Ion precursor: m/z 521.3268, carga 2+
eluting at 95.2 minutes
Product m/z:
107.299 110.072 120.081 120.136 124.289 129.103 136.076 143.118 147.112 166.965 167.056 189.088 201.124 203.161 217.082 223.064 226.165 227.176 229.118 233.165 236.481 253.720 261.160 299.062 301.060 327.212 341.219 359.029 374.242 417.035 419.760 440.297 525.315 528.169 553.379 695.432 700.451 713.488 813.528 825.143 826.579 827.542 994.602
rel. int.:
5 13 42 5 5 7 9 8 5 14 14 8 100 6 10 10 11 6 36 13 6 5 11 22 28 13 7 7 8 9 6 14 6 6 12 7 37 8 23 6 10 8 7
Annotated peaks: [(120.08, "imm F"), (201.12, "a2"), (226.17, "y2"), (227.18, "internal-LL"), (229.12, "b2"), (233.17, "internal-LF-CO"), (261.16, "internal-LF"), (327.21, "y3"), (374.24, "internal-LLF"), (440.30, "y4"), (553.38, "y5"), (700.45, "y6"), (813.53, "y7")]
Best match: DLLFILTAK(+8) [0.99]
Mods: a heavy SILAC label on K9; Chemical formula: C44[13C]6H84N8[15N]2O13; Bond coverage: 6 of 8; Source protein: DNA damage-binding protein 1 (DDB1, Q16531); Protein positions: 75-83; Protein's organism: Homo sapiens

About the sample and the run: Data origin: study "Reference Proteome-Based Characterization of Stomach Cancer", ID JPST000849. Sample species: Homo sapiens. Conditions of this sample: strain: SNU-1; material: cells; health: stomach cancer; fraction: fraction 7. The digestion used trypsin. The mass spectrometer used was Q Exactive, with HCD as the fragmentation method.